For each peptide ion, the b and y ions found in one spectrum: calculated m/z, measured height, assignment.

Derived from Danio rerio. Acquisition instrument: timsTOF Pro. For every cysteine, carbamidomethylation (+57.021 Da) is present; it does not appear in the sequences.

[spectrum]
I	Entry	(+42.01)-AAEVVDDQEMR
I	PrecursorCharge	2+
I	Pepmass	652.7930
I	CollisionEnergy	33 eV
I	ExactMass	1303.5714
mz	rel. int.	ion
185.092	2747	b2
306.159	3057	y2
314.135	10000	b3
413.203	2900	b4
435.202	3108	y3
512.271	2539	b5
563.261	4663	y4
678.288	5439	y5
793.315	7720	y6
892.383	6582	y7
991.451	2539	y8

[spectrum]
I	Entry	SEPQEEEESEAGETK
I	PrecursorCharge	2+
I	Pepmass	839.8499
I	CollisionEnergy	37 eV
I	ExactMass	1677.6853
mz	rel. int.	ion
434.225	8442	y4
505.262	6665	y5
571.236	2666	b5
700.278	2444	b6
721.336	2222	y7
829.321	7109	b7
850.379	2222	y8
979.421	10000	y9
1108.464	7778	y10
1237.507	5112	y11

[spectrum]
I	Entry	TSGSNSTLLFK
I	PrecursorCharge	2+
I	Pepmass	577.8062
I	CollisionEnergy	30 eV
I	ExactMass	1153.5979
mz	rel. int.	ion
246.108	1753	b3
294.181	2402	y2
333.140	1624	b4
407.265	5845	y3
447.183	3052	b5
520.349	2661	y4
534.215	649	b6
621.397	9546	y5
708.429	10000	y6
748.347	779	b8
822.472	5908	y7
861.431	2793	b9
909.504	2986	y8
966.525	4805	y9
1053.557	2078	y10

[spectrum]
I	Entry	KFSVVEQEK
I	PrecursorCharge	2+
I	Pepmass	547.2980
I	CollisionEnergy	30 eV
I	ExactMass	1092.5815
mz	rel. int.	ion
276.155	1857	y2
276.171	4380	b2
363.203	2095	b3
404.214	6050	y3
462.271	2571	b4
533.257	8477	y4
561.340	3142	b5
632.325	7617	y5
690.382	2524	b6
731.393	2952	y6
818.425	10000	y7
818.441	7334	b7
947.483	1809	b8
965.494	9238	y8

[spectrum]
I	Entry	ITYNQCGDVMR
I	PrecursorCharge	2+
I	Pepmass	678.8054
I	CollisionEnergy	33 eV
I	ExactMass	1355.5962
mz	rel. int.	ion
306.159	10000	y2
378.202	1864	b3
405.228	4407	y3
492.245	2627	b4
520.255	2627	y4
577.276	3645	y5
620.304	2966	b5
737.307	4575	y6
780.334	1949	b6
865.365	5933	y7
952.383	2373	b8
979.408	932	y8
1142.472	932	y9
1243.519	4238	y10

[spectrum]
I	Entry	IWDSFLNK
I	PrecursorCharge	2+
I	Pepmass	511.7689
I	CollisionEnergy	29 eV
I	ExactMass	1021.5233
mz	rel. int.	ion
261.156	10000	y2
300.171	4819	b2
374.240	6143	y3
415.198	4939	b3
502.230	4097	b4
521.308	5181	y4
608.340	5303	y5
649.298	2289	b5
723.367	5303	y6
762.382	3735	b6
909.446	5664	y7

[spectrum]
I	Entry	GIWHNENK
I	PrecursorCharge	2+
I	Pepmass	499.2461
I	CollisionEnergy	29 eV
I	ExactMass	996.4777
mz	rel. int.	ion
261.156	2583	y2
357.192	822	b3
390.198	798	y3
494.251	1877	b4
504.241	3357	y4
608.294	3286	b5
641.300	10000	y5
737.337	2935	b6
827.379	3145	y6
851.379	634	b7

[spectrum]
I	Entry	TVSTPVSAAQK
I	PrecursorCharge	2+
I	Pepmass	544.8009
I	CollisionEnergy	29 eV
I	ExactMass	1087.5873
mz	rel. int.	ion
346.208	4517	y3
417.246	4302	y4
504.278	10000	y5
603.346	5483	y6
700.399	9570	y7
801.446	968	y8
814.430	2581	b9
888.479	5591	y9

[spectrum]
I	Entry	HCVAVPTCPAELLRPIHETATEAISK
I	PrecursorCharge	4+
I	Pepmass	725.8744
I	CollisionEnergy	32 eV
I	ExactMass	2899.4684
mz	rel. int.	ion
234.145	619	y2
298.097	990	b2
332.665	1835	b6 2+
347.229	784	y3
383.189	1422	b7 2+
397.165	1814	b3
418.266	928	y4
463.205	969	b8 2+
468.202	2289	b4
511.731	763	b9 2+
543.775	1216	y10 2+
547.309	309	y5
567.271	10000	b5
648.356	866	y6
664.324	763	b6
668.313	186	b12 2+
719.393	1340	y7
726.894	866	y13 2+
765.371	1052	b7
783.436	887	y14 2+
802.905	825	b14 2+
820.441	845	y8
839.978	948	y15 2+
904.499	804	y16 2+
907.974	990	b16 2+
925.402	1093	b8
940.018	887	y17 2+
949.484	577	y9
976.503	948	b17 2+
988.544	1711	y18 2+
1041.025	453	b18 2+
1068.560	948	y19 2+
1086.543	453	y10
1119.083	1072	y20 2+
1167.610	948	y21 2+
1252.662	557	y23 2+

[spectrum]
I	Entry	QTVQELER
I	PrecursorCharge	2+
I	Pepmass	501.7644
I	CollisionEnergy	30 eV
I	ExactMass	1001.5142
mz	rel. int.	ion
304.162	7769	y2
329.182	6699	b3
417.246	7769	y3
546.288	9321	y4
674.347	10000	y5
773.415	10000	y6
874.463	6021	y7

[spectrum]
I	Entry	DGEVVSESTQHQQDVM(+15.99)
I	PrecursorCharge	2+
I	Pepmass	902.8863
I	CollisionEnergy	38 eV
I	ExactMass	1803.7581
mz	rel. int.	ion
265.122	5820	y2
302.098	7124	b3
380.149	6851	y3
401.167	10000	b4
500.235	8628	b5
508.207	1849	y4
587.267	4795	b6
636.266	3699	y5
716.310	5068	b7
773.325	1370	y6
803.342	2123	b8
901.383	1713	y7
904.389	616	b9
1002.431	2397	y8
1089.463	2123	y9
1218.505	1849	y10
1297.566	3494	b12
1305.538	1849	y11
1425.624	616	b13
1540.651	2876	b14
1639.719	2534	b15

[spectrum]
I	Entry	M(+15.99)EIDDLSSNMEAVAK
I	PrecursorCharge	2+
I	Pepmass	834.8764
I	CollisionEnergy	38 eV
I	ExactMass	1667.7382
mz	rel. int.	ion
218.150	4590	y2
277.085	5820	b2
317.218	8442	y3
388.255	8525	y4
390.169	10000	b3
505.196	2377	b4
517.298	4836	y5
620.223	7622	b5
648.339	2869	y6
733.307	5576	b6
762.381	1803	y7
820.339	2705	b7
849.413	4917	y8
907.371	1721	b8
936.445	4673	y9
1021.414	1885	b9
1049.530	3115	y10
1152.455	1968	b10
1164.557	2131	y11
1279.583	5083	y12
1392.667	901	y13
1521.710	820	y14